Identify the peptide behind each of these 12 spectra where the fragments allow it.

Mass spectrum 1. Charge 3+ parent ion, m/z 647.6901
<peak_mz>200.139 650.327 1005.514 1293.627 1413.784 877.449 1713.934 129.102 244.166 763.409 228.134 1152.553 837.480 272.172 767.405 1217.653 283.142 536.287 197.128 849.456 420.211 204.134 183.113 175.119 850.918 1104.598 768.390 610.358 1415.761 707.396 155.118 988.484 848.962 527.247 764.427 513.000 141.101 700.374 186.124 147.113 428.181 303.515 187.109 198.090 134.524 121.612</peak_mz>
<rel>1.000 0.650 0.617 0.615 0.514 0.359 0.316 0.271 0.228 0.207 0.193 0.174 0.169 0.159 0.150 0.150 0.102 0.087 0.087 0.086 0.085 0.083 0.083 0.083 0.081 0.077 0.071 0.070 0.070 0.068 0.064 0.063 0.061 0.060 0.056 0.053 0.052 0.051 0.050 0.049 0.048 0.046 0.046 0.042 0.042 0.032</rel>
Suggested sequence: NIN(deam)GKPVLVQNINTYPR
ID confidence: highly likely
PTMs: deamidation on N3 | Share of listed intensity explained: 65% | Stretches of unproven order: N1-I2, N3-K5, P6-V7, T14-Y15
Ion assignments:
175.119: y1 +R
272.172: y2 +P
536.287: y4 +TY
650.327: y5 +N
763.409: y6 +I
877.449: y7 +N
1005.514: y8 +Q
1104.598: y9 +V
1217.653: y10 +L
1413.784: y12 +PV
707.396: y12^2
1713.934: y15 +N(deam)GK
228.134: b2 +NI
837.480: b8
988.484: y8-NH3
848.962: y15-NH3^2
200.139: a2
186.124: int. GK
197.128: int. PV
849.456: y15-NH3^2 M+1

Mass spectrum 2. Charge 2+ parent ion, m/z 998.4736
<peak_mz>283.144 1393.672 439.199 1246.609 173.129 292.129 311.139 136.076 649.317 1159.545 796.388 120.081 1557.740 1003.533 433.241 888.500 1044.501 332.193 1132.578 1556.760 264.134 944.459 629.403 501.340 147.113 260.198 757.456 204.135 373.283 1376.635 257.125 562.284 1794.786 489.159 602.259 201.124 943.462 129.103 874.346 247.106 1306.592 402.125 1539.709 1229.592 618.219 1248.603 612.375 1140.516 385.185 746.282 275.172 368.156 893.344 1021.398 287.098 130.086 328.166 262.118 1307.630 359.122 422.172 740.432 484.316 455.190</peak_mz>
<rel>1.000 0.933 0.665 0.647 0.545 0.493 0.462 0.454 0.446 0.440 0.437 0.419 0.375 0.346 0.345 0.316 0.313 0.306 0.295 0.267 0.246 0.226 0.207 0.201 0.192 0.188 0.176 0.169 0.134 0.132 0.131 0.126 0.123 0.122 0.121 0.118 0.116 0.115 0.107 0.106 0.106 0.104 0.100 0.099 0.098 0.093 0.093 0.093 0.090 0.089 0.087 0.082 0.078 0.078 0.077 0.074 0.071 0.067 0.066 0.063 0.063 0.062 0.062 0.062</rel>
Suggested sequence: FYQYFNEDMQQQIIK selected as M+1
ID confidence: almost certain
PTMs: none | Share of listed intensity explained: 62% | Stretches of unproven order: F1-Y2
Ion assignments:
147.113: y1 +K
260.198: y2 +I
373.283: y3 +I
501.340: y4 +Q
629.403: y5 +Q
757.456: y6 +Q
888.500: y7 +M
1003.533: y8 +D
1132.578: y9 +E
1246.609: y10 +N
1393.672: y11 +F
1556.760: y12 +Y
311.139: b2 +FY
439.199: b3 +Q
602.259: b4 +Y
129.103: y1-H2O
130.086: y1-NH3
484.316: y4-NH3
612.375: y5-NH3
740.432: y6-NH3
1229.592: y10-NH3
1376.635: y11-NH3
1539.709: y12-NH3
422.172: b3-NH3
283.144: a2
257.125: int. QQ
262.118: int. FN
264.134: int. YQ-CO
292.129: int. YQ
359.122: int. NED
385.185: int. QQQ
455.190: int. YQY
120.081: F immonium
136.076: Y immonium

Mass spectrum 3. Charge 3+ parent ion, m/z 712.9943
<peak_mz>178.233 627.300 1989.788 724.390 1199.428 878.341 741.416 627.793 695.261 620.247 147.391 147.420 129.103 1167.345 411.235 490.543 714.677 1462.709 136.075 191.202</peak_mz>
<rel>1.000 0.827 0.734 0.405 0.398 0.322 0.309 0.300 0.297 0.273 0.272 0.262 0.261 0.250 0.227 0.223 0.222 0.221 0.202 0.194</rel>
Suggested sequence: QEIKLEPVSSM(ox)EEDDENK selected as M+1
ID confidence: about even
Ion assignments:
620.247: y5
878.341: y7 +EE
1199.428: y10 +SSM(ox)
741.416: b6
129.103: y1-H2O
724.390: b6-NH3

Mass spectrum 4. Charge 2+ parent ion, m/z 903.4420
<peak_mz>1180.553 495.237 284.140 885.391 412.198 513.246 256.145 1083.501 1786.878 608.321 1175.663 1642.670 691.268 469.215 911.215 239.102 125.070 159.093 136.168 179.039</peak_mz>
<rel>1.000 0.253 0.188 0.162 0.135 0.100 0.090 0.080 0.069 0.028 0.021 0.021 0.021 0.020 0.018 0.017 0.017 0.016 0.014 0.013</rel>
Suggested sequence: PWQTIPPTPEYGEYK
ID confidence: highly likely
PTMs: none | Share of listed intensity explained: 83% | Stretches of unproven order: P1-W2, P7-K15
Ion assignments:
1083.501: y9
1180.553: y10 +P
284.140: b2 +PW
412.198: b3 +Q
513.246: b4 +T
495.237: b4-H2O
608.321: b5-H2O
256.145: a2
159.093: W immonium

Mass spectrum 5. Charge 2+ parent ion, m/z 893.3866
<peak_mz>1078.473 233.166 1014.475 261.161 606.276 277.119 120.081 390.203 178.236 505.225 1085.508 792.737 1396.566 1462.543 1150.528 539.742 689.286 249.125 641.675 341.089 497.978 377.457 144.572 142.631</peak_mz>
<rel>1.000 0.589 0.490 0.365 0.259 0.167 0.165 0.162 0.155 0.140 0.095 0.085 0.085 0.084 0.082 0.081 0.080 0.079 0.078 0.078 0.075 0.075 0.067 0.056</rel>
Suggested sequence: IFESC(cam)APDLM(ox)TNN(deam)EK
ID confidence: about even
Other possibilities: IFESC(cam)APDLM(ox)TN(deam)NEK - less likely
Ion assignments for the first candidate:
505.225: y4
606.276: y5 +T
1078.473: y9
539.742: y9^2
1396.566: y12 +SC(cam)A
261.161: b2 +IF
390.203: b3 +E
1014.475: y9-CH4SO
1085.508: y10-CH4SO
233.166: a2
249.125: int. FE-CO
277.119: int. FE
120.081: F immonium

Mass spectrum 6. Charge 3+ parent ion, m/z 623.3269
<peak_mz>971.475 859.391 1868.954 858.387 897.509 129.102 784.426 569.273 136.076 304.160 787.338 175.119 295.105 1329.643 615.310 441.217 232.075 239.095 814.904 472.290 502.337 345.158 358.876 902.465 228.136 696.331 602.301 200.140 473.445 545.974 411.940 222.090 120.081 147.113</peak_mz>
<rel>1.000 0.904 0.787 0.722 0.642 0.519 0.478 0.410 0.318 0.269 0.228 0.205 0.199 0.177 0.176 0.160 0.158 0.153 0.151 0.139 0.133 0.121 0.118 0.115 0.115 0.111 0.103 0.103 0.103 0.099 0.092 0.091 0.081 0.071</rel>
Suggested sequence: KINLADELLAW(diox)QHER
ID confidence: highly likely
PTMs: dioxidation on W11 | Share of listed intensity explained: 47% | Stretches of unproven order: K1-E7
Ion assignments:
175.119: y1 +R
304.160: y2 +E
441.217: y3 +H
569.273: y4 +Q
787.338: y5 +W(diox)
858.387: y6 +A
971.475: y7 +L
784.426: b7
897.509: b8 +L
200.140: int. IN-CO
228.136: int. IN

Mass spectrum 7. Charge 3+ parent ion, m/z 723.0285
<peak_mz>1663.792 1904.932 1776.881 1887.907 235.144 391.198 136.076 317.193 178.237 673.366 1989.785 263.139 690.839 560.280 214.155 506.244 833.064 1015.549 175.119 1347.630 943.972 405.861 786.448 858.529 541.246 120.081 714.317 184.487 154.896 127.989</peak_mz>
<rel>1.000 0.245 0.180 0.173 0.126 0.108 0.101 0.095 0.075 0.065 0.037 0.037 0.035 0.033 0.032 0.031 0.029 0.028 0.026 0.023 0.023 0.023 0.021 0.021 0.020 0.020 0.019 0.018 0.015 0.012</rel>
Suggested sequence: YVQLPADEVDTQLLQDAAR with a sodium ion in place of a proton (+21.982 Da) (unlocalised)
ID confidence: highly likely
Ion assignments:
175.119: y1 +R
317.193: y3 +AA
560.280: y5 +QD
673.366: y6 +L
786.448: y7 +L
1015.549: y9 +TQ
690.839: y12^2 +E(na)VD
1663.792: y15 +PAD
1776.881: y16 +L
1904.932: y17 +Q
263.139: b2 +YV
391.198: b3 +Q
1887.907: y17-NH3
943.972: y17-H2O^2
235.144: a2
136.076: Y immonium

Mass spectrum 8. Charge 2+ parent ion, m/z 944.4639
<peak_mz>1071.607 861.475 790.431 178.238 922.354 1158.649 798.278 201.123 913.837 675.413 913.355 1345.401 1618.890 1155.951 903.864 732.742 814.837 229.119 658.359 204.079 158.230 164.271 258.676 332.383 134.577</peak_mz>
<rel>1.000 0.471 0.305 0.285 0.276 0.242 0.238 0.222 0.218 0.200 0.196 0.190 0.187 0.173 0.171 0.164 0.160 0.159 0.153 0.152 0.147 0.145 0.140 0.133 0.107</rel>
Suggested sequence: DLEENESPIAN(deam)QTSLVK
ID confidence: highly likely
PTMs: deamidation on N11 | Share of listed intensity explained: 45% | Stretches of unproven order: D1-L2, E3-E6, P8-I9, Q12-K17
Ion assignments:
675.413: y6
790.431: y7 +N(deam)
861.475: y8 +A
1071.607: y10 +PI
1158.649: y11 +S
229.119: b2 +DL
201.123: a2

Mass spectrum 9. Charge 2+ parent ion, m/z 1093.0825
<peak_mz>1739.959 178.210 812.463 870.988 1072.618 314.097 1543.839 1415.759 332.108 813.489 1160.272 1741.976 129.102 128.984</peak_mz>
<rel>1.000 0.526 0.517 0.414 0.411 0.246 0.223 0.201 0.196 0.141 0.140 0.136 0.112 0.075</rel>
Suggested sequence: DESIPVKDDIFLPVLNVDR selected as M+1
ID confidence: highly likely
PTMs: none | Share of listed intensity explained: 64% | Stretches of unproven order: D1-S3, P5-V6, D8-I10, F11-L12, P13-R19
Ion assignments:
812.463: y7
1072.618: y9 +FL
1415.759: y12 +DDI
1543.839: y13 +K
1739.959: y15 +PV
332.108: b3 +DES
314.097: b3-H2O

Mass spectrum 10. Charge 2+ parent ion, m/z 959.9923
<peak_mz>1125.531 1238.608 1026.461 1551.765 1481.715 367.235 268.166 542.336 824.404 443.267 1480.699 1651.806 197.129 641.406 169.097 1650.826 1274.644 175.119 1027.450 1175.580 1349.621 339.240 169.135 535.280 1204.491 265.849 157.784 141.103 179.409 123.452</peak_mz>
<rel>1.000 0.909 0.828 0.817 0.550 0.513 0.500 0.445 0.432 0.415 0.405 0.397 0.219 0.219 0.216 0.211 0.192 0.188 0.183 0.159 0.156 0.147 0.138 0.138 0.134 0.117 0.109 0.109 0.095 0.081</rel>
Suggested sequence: APVVANQLVSDEELMFR selected as M+1
ID confidence: almost certain
PTMs: none | Share of listed intensity explained: 75% | Stretches of unproven order: A1-P2, N6-Q7, S10-D11, E12-F16
Ion assignments:
175.119: y1 +R
824.404: y6
1026.461: y8 +SD
1125.531: y9 +V
1238.608: y10 +L
1480.699: y12 +NQ
1551.765: y13 +A
1650.826: y14 +V
169.097: b2 +AP
268.166: b3 +V
367.235: b4 +V
1349.621: y11-NH3
535.280: b6-NH3
141.103: a2
339.240: a4
169.135: int. PV-CO
197.129: int. PV
1481.715: y12 M+1

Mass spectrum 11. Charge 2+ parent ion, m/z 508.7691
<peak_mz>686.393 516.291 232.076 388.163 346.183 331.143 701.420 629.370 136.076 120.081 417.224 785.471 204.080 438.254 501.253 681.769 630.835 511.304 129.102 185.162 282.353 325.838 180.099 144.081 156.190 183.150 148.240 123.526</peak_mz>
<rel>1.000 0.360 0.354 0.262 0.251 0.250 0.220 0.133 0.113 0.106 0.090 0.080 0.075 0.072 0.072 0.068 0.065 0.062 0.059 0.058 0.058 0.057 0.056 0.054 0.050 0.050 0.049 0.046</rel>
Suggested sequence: (carb)-GMVGIVAGGGR
ID confidence: highly likely
PTMs: carbamylation on the N-terminus | Share of listed intensity explained: 70% | Stretches of unproven order: G1-M2, G8-R11
Ion assignments:
346.183: y4
417.224: y5 +A
516.291: y6 +V
629.370: y7 +I
686.393: y8 +G
785.471: y9 +V
232.076: b2 +(carb)-GM
331.143: b3 +V
388.163: b4 +G
501.253: b5 +I
204.080: a2

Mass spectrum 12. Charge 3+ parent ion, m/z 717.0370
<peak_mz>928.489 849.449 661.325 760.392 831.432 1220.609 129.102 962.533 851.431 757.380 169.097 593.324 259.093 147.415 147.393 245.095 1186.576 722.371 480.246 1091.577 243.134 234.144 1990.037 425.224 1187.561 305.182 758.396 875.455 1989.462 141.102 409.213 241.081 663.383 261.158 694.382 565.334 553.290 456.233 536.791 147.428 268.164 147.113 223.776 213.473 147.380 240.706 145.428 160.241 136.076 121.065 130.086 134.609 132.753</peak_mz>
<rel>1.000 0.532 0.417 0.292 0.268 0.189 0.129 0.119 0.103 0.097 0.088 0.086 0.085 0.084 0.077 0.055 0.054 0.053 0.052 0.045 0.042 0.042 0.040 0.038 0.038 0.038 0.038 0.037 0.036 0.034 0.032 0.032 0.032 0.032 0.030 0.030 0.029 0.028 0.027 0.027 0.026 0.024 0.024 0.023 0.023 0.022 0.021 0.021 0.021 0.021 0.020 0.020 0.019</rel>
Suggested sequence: GPSKPPVDAIEEPAVGNNAASK selected as M+1
ID confidence: almost certain
PTMs: none | Share of listed intensity explained: 76% | Stretches of unproven order: G1-V7, D8-A9, G16-A19
Ion assignments:
147.113: y1 +K
234.144: y2 +S
305.182: y3 +A
661.325: y7
760.392: y8 +V
831.432: y9 +A
928.489: y10 +P
1186.576: y12 +EE
663.383: b7
849.449: b9 +DA
425.224: b9^2
962.533: b10 +I
1091.577: b11 +E
1220.609: b12 +E
129.102: y1-H2O
130.086: y1-NH3
456.233: y10-NH3^2
141.102: int. PA-CO
169.097: int. PA
241.081: int. EE-H2O
243.134: int. IE
259.093: int. EE
268.164: int. PAV
480.246: int. PPVDA

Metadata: The study covers Spodoptera frugiperda and Trichoplusia ni. Peptides were produced with trypsin as the protease. Fragment peaks have been charge-reduced to 1+ wherever their charge could be determined.